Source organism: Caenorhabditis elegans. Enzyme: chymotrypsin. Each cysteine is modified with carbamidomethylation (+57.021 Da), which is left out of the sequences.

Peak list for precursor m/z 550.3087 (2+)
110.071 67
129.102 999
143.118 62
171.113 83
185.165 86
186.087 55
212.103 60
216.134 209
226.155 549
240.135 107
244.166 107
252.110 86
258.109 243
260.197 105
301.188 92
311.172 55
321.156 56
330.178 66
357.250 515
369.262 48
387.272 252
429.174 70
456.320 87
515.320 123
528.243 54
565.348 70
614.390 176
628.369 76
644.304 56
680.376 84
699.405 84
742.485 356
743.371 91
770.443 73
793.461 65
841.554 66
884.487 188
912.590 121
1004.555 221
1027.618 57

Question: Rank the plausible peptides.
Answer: {"SKNAAGDVPKL": "99%"}

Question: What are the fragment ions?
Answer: b2 at 216.13, y2 at 260.20, b3 at 330.18, y3 at 357.25, y4 at 456.32, y6 at 628.37, b7 at 644.30, y7 at 699.41, b8 at 743.37, y8 at 770.44, y9 at 884.49